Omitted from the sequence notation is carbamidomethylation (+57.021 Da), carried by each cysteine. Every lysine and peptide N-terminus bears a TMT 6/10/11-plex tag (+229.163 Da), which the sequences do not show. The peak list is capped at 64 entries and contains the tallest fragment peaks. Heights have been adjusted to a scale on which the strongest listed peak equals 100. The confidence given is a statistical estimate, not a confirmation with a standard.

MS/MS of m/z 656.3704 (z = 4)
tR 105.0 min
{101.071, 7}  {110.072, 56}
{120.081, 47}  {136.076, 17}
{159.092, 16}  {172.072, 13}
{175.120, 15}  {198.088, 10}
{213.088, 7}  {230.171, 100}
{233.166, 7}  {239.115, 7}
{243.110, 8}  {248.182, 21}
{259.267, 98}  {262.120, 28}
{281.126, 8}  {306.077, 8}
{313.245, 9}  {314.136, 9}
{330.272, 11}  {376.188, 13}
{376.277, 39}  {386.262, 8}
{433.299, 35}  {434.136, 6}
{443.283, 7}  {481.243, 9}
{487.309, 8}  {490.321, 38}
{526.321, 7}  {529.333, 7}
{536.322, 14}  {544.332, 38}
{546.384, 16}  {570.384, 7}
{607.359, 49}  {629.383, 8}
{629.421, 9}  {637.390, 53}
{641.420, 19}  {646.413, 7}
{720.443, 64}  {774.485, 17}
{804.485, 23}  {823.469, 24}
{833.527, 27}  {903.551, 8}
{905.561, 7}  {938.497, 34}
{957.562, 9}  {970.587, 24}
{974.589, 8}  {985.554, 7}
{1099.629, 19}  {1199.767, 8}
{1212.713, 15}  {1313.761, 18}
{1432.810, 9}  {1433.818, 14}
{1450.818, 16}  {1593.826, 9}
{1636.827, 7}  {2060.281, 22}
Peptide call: INLAYVAWDSEIASTNVIGK
Chance of being right: 90%
Mods: only the fixed ones
Calculated monoisotopic mass: 2621.4470 Da
Matched intensity: 23%
Cleavages seen: 8 of 19
Protein: Glycine betaine-binding protein OpuAC (opuAC, P46922)
Precursor neutral mass: 2621.452 Da
Annotated peaks: intact tag = 230.171, y1 = 376.277, y2 = 433.299, b5 = 804.485, b4 = 641.420, imm(Y) = 136.076, y3 = 546.384, imm(W) = 159.092, b7-NH3 = 957.562, b7 = 974.589, b6 = 903.551, b3 = 570.384

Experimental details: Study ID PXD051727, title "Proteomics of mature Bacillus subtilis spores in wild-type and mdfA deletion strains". The sample was sourced from Bacillus subtilis PY79. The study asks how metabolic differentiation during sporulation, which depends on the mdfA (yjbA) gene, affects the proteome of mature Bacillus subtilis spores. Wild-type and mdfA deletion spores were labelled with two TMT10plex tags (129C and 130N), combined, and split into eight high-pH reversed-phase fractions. Experimental condition: strain: PY79; material: mature spores; extract: high pH reversed-phase peptide fraction; fraction: 6. Protease: trypsin. Tandem mass spectra were obtained on Orbitrap Fusion.